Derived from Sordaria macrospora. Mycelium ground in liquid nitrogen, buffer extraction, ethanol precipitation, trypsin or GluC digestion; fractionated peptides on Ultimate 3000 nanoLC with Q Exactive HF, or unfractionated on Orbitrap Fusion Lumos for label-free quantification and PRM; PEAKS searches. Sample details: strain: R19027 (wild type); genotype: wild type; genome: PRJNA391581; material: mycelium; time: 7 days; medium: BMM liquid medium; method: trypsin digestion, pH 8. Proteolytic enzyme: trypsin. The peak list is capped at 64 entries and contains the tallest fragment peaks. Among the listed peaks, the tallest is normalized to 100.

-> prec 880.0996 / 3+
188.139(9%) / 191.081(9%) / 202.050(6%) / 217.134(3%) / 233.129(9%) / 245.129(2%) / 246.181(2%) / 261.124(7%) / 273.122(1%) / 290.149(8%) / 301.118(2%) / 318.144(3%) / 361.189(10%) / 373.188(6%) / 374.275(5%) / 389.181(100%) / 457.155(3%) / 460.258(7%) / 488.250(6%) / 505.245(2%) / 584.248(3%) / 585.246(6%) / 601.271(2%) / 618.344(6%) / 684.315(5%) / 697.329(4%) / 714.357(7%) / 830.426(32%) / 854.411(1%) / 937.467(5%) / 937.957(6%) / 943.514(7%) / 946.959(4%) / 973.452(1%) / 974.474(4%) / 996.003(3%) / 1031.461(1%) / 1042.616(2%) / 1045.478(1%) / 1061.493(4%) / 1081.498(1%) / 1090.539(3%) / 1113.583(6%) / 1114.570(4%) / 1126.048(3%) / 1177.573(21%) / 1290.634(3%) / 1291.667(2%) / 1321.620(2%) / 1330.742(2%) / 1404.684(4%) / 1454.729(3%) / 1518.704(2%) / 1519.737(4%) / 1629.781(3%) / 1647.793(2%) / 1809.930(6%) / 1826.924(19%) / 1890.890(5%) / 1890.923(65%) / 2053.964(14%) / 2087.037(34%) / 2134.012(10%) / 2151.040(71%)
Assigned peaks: y2 +VK 246.181, y3 +K 374.275, y5 +ED 618.344, y7 +PD 830.426, y8 +L 943.514, y9 +M(+15.99) 1090.539, y10 +S 1177.573, y16 1890.923, y18 +PY 2151.040, b3 +GLW(+31.99) 389.181, b4 +V 488.250, y10-CH4SO 1113.583, y14-NH3 1629.781, y16-CH4SO 1826.924, y18-CH4SO 2087.037, y18-NH3 2134.012, b8-H2O 974.474, a3 361.189, a4 460.258, PF-CO internal 217.134, PY-CO internal 233.129, PF internal 245.129, PY internal 261.124, W(+31.99)V-CO internal 290.149, W(+31.99)V internal 318.144, PFQ internal 373.188, PDED internal 457.155, PYPF internal 505.245, PDEDK internal 585.246, PFQNN internal 601.271, PDEDKV internal 684.315, PFQNNI internal 714.357
Sequence: GLW(+31.99)VPYPFQNNISM(+15.99)LPDEDKVK, 85%
Bond coverage: 10 of 21